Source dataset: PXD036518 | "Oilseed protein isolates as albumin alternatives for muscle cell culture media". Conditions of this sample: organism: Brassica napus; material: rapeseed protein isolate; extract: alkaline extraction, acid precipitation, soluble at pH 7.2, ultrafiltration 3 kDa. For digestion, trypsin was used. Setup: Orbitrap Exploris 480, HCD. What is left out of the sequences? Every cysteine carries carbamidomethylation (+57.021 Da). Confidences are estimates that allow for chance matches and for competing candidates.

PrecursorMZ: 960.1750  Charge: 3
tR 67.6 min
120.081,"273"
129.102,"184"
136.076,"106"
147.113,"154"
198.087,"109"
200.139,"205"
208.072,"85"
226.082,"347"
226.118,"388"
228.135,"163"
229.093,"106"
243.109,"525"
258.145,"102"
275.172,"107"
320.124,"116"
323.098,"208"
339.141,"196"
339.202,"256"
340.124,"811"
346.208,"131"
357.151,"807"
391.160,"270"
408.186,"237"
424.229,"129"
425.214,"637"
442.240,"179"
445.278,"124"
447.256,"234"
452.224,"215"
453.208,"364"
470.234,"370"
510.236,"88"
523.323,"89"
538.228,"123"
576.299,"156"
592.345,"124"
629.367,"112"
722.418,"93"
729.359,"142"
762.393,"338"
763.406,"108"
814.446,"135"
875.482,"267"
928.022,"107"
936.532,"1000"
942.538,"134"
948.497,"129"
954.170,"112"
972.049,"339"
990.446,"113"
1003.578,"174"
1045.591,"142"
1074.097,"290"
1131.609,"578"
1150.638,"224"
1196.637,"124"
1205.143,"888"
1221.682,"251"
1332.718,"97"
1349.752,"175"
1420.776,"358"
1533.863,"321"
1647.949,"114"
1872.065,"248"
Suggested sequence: QNNIFN[Deamidated]GFAPQILAQAFKISVETAQK (99%)
Molecular formula: C131H204N34O39
Mass error: +0.2 ppm
Bond coverage: 21 of 25
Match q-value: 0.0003
Precursor neutral mass: 2877.503 Da
Order not shown by the fragments: Q1-N2, P10-I12, S20-V21
Peak identities:
| m/z | ion |
|---|---|
| 147.11 | y1 +K |
| 275.17 | y2 +Q |
| 346.21 | y3 +A |
| 447.26 | y4 +T |
| 576.30 | y5 +E |
| 762.39 | y7 +SV |
| 875.48 | y8 +I |
| 1003.58 | y9 +K |
| 1150.64 | y10 +F |
| 1221.68 | y11 +A |
| 1349.75 | y12 +Q |
| 1420.78 | y13 +A |
| 1533.86 | y14 +L |
| 1872.07 | y17 +PQI |
| 936.53 | y17++ |
| 972.05 | y18++ +A |
| 1045.59 | y19++ +F |
| 1074.10 | y20++ +G |
| 1131.61 | y21++ +N[Deamidated] |
| 1205.14 | y22++ +F |
| 243.11 | b2 +QN |
| 357.15 | b3 +N |
| 470.23 | b4 +I |
| 129.10 | y1-H2O |
| 258.15 | y2-NH3 |
| 1332.72 | y12-NH3 |
| 928.02 | y17-NH3++ |
| 1196.64 | y22-NH3++ |
| 226.08 | b2-NH3 |
| 339.14 | b3-H2O |
| 340.12 | b3-NH3 |
| 452.22 | b4-H2O |
| 453.21 | b4-NH3 |
| 442.24 | a4 |
| 954.17 | precursor-H2O+++ |
| 200.14 | internal-NI-CO |
| 226.12 | internal-PQ |
| 228.14 | internal-NI |
| 229.09 | internal-NN |
| 320.12 | internal-FN[Deamidated]G |
| 339.20 | internal-PQI |
| 391.16 | internal-N[Deamidated]GFA |
| 523.32 | internal-PQILA |
| 120.08 | Imm-F |